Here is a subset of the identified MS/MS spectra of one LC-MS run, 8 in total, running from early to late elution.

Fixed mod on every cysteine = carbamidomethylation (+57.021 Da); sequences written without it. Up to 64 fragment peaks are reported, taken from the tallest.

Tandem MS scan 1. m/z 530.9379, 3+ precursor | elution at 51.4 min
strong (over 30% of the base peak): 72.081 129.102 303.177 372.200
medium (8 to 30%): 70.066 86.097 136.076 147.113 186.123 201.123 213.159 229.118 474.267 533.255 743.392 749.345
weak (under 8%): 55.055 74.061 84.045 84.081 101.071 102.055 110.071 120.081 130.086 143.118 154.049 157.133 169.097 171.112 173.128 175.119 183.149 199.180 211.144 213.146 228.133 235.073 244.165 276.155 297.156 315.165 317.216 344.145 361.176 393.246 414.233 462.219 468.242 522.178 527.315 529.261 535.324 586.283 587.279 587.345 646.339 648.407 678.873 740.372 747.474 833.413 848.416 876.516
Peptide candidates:
1) KVDGEGYVPLAGEEK (very strong)
Explained intensity: 57%
Backbone bonds with an ion: 9 of 14
Order not shown by the fragments: K1-E5, G12-E13
Peak identities: 70.066 P immonium, 72.081 V immonium, 74.061 y1^2+, 84.045 E-H2O immonium, 84.081 K-NH3 immonium, 86.097 L/I immonium, 102.055 E immonium, 129.102 y1-H2O, 130.086 y1-NH3, 136.076 Y immonium, 147.113 y1, 211.144 b2-NH3, 276.155 y2, 372.200 y7^2+, 462.219 y4, 468.242 int PLAGE, 529.261 b5, 533.255 y5, 586.283 b6, 646.339 y6, 743.392 y7, 749.345 b7, 848.416 b8

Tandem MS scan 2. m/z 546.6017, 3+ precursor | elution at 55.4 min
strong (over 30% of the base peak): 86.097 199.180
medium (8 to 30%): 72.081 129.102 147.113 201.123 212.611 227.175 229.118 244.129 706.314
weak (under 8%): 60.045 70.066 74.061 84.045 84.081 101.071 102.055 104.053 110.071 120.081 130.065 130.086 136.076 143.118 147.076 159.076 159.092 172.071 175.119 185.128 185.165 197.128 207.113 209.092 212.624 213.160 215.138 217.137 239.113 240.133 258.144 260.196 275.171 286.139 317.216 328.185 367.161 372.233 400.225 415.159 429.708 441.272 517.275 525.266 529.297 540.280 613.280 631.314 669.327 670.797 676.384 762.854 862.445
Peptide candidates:
1) LLADDRNEWSYQK (very strong)
Explained intensity: 66%
Backbone bonds with an ion: 7 of 12
Order not shown by the fragments: D5-W9, S10-Y11
Peak identities: 60.045 S immonium, 74.061 y1^2+, 84.045 E-H2O immonium, 84.081 K-NH3 immonium, 86.097 L/I immonium, 101.071 Q immonium, 102.055 E immonium, 129.102 y1-H2O, 130.086 y1-NH3, 136.076 Y immonium, 147.113 y1, 159.092 W immonium, 185.128 int LA, 199.180 a2, 227.175 b2, 258.144 y2-NH3, 275.171 y2, 525.266 y4, 613.280 y9^2+, 670.797 y10^2+, 706.314 y11^2+, 762.854 y12^2+

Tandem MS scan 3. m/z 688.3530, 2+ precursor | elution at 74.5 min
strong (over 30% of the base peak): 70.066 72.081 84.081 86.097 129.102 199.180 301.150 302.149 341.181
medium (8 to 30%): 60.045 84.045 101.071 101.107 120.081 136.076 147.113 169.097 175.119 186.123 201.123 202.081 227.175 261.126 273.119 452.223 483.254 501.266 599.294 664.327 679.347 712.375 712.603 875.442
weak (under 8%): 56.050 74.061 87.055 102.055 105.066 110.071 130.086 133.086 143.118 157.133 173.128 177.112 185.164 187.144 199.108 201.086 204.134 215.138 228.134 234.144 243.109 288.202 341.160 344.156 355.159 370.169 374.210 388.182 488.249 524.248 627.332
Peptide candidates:
1) KGDSLYLFNYR (very strong)
Explained intensity: 43%
Backbone bonds with an ion: 8 of 10
Order not shown by the fragments: K1-G2, N9-Y10
Peak identities: 60.045 S immonium, 84.081 K-NH3 immonium, 86.097 L/I immonium, 87.055 N immonium, 101.107 a1, 120.081 F immonium, 136.076 Y immonium, 169.097 b2-NH3, 175.119 y1, 186.123 b2, 301.150 b3, 370.169 b4-H2O, 388.182 b4, 452.223 y3, 483.254 b5-H2O, 501.266 b5, 599.294 y4, 664.327 b6, 679.347 precursor-H2O^2+, 712.375 y5, 875.442 y6

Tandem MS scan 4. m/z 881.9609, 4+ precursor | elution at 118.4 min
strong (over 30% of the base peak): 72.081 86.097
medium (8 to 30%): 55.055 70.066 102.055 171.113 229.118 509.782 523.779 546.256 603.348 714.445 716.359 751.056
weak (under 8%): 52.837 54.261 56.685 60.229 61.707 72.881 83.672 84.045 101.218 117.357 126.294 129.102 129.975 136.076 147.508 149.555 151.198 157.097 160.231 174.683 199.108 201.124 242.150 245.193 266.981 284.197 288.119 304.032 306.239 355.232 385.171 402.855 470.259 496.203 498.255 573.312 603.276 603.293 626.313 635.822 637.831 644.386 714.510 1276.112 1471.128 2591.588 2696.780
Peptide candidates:
1) LGLADKYEGVVEPTGELQLIEPLGDDEPRPFK (strong)
Explained intensity: 69%
Backbone bonds with an ion: 9 of 31
Order not shown by the fragments: L1-G2, K6-V10, P13-E21, P22-E27, P28-K32
Peak identities: 70.066 P immonium, 72.081 V immonium, 84.045 E-H2O immonium, 86.097 L/I immonium, 102.055 E immonium, 129.102 y1-H2O, 136.076 Y immonium, 157.097 int GV, 171.113 b2, 199.108 int PT, 201.124 int VE-CO, 229.118 int VE, 242.150 int LQ, 284.197 b3, 288.119 int TGE, 355.232 b4, 385.171 int EPTG, 470.259 b5, 498.255 int PTGEL, 523.779 b10^2+, 573.312 b11^2+, 626.313 int PTGELQ, 635.822 y11^2+, 637.831 b12^2+, 644.386 y5, 751.056 y20^3+

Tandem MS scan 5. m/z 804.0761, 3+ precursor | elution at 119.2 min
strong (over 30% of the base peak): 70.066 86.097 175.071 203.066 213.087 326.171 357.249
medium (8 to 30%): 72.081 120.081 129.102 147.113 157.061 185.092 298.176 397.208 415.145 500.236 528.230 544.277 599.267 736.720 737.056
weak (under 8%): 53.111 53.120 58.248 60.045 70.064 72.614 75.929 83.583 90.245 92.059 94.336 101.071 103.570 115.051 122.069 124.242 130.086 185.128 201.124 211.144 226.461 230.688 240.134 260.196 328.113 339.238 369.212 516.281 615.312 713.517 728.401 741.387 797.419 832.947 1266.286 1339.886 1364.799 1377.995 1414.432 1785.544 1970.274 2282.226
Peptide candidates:
1) SDPDIAFALLEEHVDSQSVPLK (strong)
Explained intensity: 81%
Backbone bonds with an ion: 8 of 21
Order not shown by the fragments: S1-D2, P3-D4, A8-V19
Peak identities: 60.045 a1, 70.066 P immonium, 72.081 V immonium, 86.097 L/I immonium, 101.071 Q immonium, 120.081 F immonium, 129.102 y1-H2O, 130.086 y1-NH3, 147.113 y1, 175.071 a2, 185.092 int DP-CO, 185.128 int IA, 203.066 b2, 211.144 int PL, 213.087 int DP, 260.196 y2, 326.171 int PDI, 328.113 int DPD, 339.238 y3-H2O, 357.249 y3, 397.208 int PDIA, 415.145 b4, 500.236 a5, 528.230 b5, 544.277 int PDIAF, 599.267 b6, 615.312 int PDIAFA, 736.720 y20^3+, 737.056 y20^3+ 13C, 832.947 y15^2+

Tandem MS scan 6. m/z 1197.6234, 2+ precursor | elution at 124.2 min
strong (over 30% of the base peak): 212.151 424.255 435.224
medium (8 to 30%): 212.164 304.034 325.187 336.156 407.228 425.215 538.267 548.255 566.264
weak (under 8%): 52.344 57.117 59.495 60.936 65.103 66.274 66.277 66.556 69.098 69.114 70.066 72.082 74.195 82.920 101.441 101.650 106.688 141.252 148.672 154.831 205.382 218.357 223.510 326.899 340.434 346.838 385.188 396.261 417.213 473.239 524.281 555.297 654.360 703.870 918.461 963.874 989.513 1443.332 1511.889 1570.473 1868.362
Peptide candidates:
1) TAYVMPNLVPPLTSTDAVVSYR (strong)
Explained intensity: 40%
Backbone bonds with an ion: 6 of 21
Order not shown by the fragments: T1-Y3, P6-V9, P10-V18, S20-R22
Peak identities: 70.066 P immonium, 72.082 V immonium, 325.187 int PNL, 336.156 b3, 407.228 a4, 417.213 b4-H2O, 424.255 int PNLV, 425.215 y3, 435.224 b4, 524.281 y4, 538.267 a5, 548.255 b5-H2O, 566.264 b5, 989.513 b9

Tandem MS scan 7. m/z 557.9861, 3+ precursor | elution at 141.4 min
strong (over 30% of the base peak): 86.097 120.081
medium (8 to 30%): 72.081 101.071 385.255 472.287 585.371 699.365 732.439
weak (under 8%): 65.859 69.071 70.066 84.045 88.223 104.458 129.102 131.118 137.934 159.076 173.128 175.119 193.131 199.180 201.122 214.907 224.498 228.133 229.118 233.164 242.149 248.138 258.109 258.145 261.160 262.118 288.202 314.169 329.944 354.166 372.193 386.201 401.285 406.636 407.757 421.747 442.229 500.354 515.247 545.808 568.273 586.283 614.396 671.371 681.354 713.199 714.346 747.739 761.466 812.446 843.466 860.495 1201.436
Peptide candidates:
1) TGVQEALIQFLSPIR (very strong)
Explained intensity: 88%
Backbone bonds with an ion: 13 of 14
Order not shown by the fragments: T1-G2
Peak identities: 70.066 P immonium, 72.081 V immonium, 84.045 E-H2O immonium, 86.097 L/I immonium, 101.071 Q immonium, 120.081 F immonium, 159.076 b2, 173.128 int LS-CO, 175.119 y1, 193.131 y3^2+, 201.122 int LS, 228.133 y4-NH3^2+, 233.164 int FL-CO, 242.149 int IQ, 258.109 int QE, 258.145 b3, 261.160 int FL, 288.202 y2, 314.169 int EAL, 385.255 y3, 386.201 b4, 421.747 y7-H2O^2+, 442.229 int QEAL, 472.287 y4, 515.247 b5, 568.273 b6-H2O, 585.371 y5, 586.283 b6, 671.371 a7, 681.354 b7-H2O, 699.365 b7, 732.439 y6, 812.446 b8, 843.466 y7-NH3, 860.495 y7

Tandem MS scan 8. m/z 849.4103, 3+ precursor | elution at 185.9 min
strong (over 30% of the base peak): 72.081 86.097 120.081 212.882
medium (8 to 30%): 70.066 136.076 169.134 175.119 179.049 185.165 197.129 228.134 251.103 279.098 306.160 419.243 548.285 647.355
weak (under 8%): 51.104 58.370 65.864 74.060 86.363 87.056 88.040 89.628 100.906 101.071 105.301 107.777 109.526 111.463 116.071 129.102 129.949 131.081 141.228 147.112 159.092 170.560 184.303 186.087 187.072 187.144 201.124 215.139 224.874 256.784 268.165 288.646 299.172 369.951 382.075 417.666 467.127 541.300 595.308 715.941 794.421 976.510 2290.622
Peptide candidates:
1) DYSANLATLLGFGENADFVELMR (strong)
Explained intensity: 54%
Backbone bonds with an ion: 7 of 22
Order not shown by the fragments: D1-Y2, S3-D17
Peak identities: 72.081 V immonium, 74.060 T immonium, 86.097 L/I immonium, 87.056 N immonium, 88.040 a1, 120.081 F immonium, 136.076 Y immonium, 175.119 y1, 186.087 int AN, 187.072 int GE, 187.144 int TL-CO, 197.129 int TL-H2O, 215.139 int TL, 228.134 int NL, 251.103 a2, 279.098 b2, 299.172 int ANL, 306.160 y2, 419.243 y3, 548.285 y4, 647.355 y5, 794.421 y6

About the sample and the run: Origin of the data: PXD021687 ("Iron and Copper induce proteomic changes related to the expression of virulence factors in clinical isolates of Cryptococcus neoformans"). Sample: Cryptococcus neoformans VNI. The study asks how combined iron and copper exposure changes the cytoplasmic proteome of two clinical isolates of Cryptococcus neoformans var. grubii VNI with high and low pathogenicity. Each isolate was grown in minimal medium with or without 50 µM iron plus 500 µM copper, in four biological replicates, and the conditions were compared by label-free quantitative proteomics. The sample: strain: clinical isolate 2807 (VNI); material: cytoplasmic protein extract of yeast cells; medium: minimal medium. Proteolytic enzyme: trypsin. The instrument used was Q Exactive HF.